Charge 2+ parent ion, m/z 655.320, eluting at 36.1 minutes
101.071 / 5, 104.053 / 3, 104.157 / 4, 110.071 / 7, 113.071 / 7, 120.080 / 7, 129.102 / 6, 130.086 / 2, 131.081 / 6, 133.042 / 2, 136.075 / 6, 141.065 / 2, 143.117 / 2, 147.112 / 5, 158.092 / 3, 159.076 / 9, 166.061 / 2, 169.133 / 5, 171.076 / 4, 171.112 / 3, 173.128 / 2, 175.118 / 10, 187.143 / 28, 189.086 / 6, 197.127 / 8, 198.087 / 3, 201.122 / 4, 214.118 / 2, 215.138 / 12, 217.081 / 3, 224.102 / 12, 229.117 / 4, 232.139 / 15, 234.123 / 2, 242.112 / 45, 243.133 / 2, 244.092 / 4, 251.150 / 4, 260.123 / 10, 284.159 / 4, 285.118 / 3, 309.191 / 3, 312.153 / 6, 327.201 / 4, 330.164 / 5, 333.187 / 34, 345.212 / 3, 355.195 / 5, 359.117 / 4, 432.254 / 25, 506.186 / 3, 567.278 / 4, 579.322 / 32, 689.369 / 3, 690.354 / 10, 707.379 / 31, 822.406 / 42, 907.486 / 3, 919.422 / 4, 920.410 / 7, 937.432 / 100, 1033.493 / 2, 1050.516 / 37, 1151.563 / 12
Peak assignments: 175.118 y1, 232.139 y2, 333.187 y3, 432.254 y4, 579.322 y5, 707.379 y6, 822.406 y7, 937.432 y8, 1050.516 y9, 1151.563 y10, 159.076 b2, 260.123 b3, 158.092 y1-NH3, 689.369 y6-H2O, 690.354 y6-NH3, 919.422 y8-H2O, 920.410 y8-NH3, 1033.493 y9-NH3, 567.278 y10-H2O^2, 141.065 b2-H2O, 242.112 b3-H2O, 355.195 b4-H2O, 131.081 a2, 171.076 internal ST-H2O, 173.128 internal VT-CO, 187.143 internal TL-CO, 189.086 internal ST, 197.127 internal TL-H2O, 201.122 internal VT, 215.138 internal TL, 229.117 internal LD, 244.092 internal DQ, 312.153 internal TLD-H2O, 330.164 internal TLD, 359.117 internal DDQ, 506.186 internal DDQF, 101.071 Q immonium, 120.080 F immonium
Peptide call: ASTLDDQFVTGR (0.99)
Calculated monoisotopic mass: 1308.6310 Da | Intensity explained: 84% | Bonds covered: 10 of 11 | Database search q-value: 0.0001 | Measured neutral mass: 1308.625 Da | Peptide ends: one end was not made by the enzyme | Stretches of unproven order: A1-S2

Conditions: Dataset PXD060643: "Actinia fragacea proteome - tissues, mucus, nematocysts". The biological material was derived from Actinia fragacea. Experimental condition: extract: SDT buffer protein extract, trypsin digest. Protease used: trypsin. Spectra were acquired by HCD fragmentation; the instrument was Q Exactive HF.